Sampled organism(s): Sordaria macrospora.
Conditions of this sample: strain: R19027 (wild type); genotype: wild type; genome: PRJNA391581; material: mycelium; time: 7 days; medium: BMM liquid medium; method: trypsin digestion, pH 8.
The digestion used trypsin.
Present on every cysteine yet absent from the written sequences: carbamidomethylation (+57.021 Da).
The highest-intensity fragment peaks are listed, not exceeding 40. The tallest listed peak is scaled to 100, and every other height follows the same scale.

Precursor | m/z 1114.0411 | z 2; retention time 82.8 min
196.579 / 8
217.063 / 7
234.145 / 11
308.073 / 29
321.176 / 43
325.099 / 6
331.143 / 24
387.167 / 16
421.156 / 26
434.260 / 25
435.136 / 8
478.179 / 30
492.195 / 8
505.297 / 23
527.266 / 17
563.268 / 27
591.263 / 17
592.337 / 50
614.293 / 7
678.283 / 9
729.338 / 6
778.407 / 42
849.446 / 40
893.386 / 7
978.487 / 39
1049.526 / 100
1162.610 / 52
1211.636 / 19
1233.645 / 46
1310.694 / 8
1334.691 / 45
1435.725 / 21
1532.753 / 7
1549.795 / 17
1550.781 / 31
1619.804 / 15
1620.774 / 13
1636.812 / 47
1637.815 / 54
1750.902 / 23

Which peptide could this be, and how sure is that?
{"AVCM(+15.99)LSNTTAIAEAWSALSSK": 0.99}

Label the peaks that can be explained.
y2+	234.145
internal CM(+15.99)	308.073
y3+	321.176
b3+	331.143
internal EAW	387.167
internal CM(+15.99)L	421.156
y4+	434.260
b4+	478.179
y5+	505.297
b5-CH4SO+	527.266
a5+	563.268
b5+	591.263
b6-CH4SO+	614.293
y7+	778.407
y8+	849.446
b8+	893.386
y9+	978.487
y10+	1049.526
y11+	1162.610
y12+	1233.645
y13+	1334.691
y15-NH3+	1532.753
y15+	1549.795
y16-NH3+	1619.804
y16+	1636.812
y16+ iso1	1637.815

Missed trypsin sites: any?
Count: 0.

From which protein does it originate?
Tubulin alpha chain (SMACR_08161, A0A8S8ZBB6), residues 283 to 303.

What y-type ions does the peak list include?
y2, y3, y4, y5, y7, y8, y9, y10, y11, y12, y13, y15 and y16.

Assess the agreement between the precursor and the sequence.
theoretical_mz=1114.0403; error=+0.7 ppm.